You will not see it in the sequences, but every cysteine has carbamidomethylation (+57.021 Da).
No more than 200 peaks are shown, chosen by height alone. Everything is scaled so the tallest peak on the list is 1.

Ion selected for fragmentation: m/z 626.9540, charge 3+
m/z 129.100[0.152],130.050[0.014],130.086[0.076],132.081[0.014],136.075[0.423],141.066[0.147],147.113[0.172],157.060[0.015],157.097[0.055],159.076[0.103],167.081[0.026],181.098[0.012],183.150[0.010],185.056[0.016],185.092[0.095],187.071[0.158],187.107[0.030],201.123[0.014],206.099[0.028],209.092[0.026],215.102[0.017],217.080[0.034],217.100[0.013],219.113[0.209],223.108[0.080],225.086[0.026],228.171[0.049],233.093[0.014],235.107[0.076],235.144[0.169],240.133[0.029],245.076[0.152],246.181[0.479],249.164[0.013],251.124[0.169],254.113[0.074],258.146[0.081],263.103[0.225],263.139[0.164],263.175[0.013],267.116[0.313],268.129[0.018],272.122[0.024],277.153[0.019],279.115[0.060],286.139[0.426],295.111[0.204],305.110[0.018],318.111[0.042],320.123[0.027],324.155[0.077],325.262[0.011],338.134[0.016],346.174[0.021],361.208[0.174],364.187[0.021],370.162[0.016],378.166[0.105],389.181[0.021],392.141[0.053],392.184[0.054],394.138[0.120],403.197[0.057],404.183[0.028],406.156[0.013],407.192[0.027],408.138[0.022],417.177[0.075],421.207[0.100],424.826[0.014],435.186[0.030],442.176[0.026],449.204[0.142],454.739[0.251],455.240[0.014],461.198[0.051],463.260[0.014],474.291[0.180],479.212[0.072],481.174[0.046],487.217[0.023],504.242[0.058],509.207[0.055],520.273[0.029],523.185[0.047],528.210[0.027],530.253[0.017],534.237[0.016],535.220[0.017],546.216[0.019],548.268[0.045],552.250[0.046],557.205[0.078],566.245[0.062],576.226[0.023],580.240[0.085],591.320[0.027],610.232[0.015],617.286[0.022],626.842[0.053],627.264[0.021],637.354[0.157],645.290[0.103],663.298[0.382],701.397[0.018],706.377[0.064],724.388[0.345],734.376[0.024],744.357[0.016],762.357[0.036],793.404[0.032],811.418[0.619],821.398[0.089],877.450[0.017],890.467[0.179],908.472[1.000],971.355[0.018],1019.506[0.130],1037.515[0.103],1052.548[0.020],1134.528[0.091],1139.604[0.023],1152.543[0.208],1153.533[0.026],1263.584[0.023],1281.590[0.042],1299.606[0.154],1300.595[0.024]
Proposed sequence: ADVYMFDEPSSYLDVK
Probability: 99%
PTMs: none; Chemical formula: C85H123N17O29S; Calculated mass: 1877.8393 Da; Cleavages seen: 14 of 15; From protein: ABC transporter domain-containing protein (SMACR_02792, A0A8S8ZVH1); Residues: 140-155; Order not fixed by the main ion series: A1-D2
Assignments: [(130.086, "y1-17"), (136.075, "imm. Y"), (147.113, "y1"), (157.097, "internal PS-28"), (159.076, "a2"), (167.081, "internal PS-18"), (185.092, "internal PS"), (187.071, "b2"), (187.107, "internal DV-28"), (215.102, "internal DV"), (217.080, "internal DE-28"), (228.171, "y2-18"), (235.107, "internal FD-28"), (235.144, "internal VY-28"), (245.076, "internal DE"), (246.181, "y2"), (254.113, "internal PSS-18"), (258.146, "a3"), (263.103, "internal FD"), (263.139, "internal VY"), (267.116, "internal YM-28"), (268.129, "b3-18"), (272.122, "internal PSS"), (277.153, "internal YL"), (279.115, "internal MF"), (286.139, "b3"), (295.111, "internal YM"), (320.123, "internal SSY-18"), (338.134, "internal SSY"), (346.174, "internal SYL-18"), (361.208, "y3"), (364.187, "internal SYL"), (378.166, "internal DVY"), (392.184, "internal YLD"), (421.207, "a4"), (435.186, "internal PSSY"), (442.176, "internal YMF"), (449.204, "b4"), (454.739, "y8^2"), (455.240, "y8^2 iso1"), (474.291, "y4"), (479.212, "internal SYLD"), (509.207, "internal DVYM"), (523.185, "internal MFDE"), (548.268, "internal PSSYL"), (552.250, "a5"), (557.205, "internal YMFD"), (580.240, "b5"), (637.354, "y5"), (663.298, "internal PSSYLD"), (706.377, "y6-18"), (724.388, "y6"), (793.404, "y7-18"), (811.418, "y7"), (890.467, "y8-18"), (908.472, "y8"), (1019.506, "y9-18"), (1037.515, "y9"), (1134.528, "y10-18"), (1152.543, "y10"), (1281.590, "y11-18"), (1299.606, "y11")]

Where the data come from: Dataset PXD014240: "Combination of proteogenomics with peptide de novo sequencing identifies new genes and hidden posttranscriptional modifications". Organism(s): Sordaria macrospora. Sample details: strain: R19027 (wild type); genotype: wild type; genome: PRJNA391581; material: mycelium; time: 7 days; medium: BMM liquid medium; method: trypsin digestion, pH 8. Digested with trypsin.